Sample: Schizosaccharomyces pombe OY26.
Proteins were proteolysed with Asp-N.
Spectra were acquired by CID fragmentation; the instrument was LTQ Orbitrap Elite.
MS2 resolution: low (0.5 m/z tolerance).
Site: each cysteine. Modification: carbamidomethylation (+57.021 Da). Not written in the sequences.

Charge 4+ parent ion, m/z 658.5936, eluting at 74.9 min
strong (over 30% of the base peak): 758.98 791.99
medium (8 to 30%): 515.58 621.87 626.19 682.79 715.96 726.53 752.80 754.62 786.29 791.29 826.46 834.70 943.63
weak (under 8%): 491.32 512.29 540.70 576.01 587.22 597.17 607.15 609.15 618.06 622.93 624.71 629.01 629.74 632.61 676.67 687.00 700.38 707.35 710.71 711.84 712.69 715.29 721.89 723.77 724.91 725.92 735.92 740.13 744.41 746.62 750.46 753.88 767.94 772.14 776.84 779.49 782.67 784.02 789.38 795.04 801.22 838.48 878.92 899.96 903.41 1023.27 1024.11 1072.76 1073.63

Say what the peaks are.
515.58 (y10^2), 682.79 (y19^3)

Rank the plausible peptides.
MKVEVCSFSGSKVYPGAGRLFVRG (confidence 99%)

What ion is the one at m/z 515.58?
m/z 515.58 represents y10^2, namely the last 10 residues (PGAGRLFVRG), charge 2+.

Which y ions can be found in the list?
y10 and y19.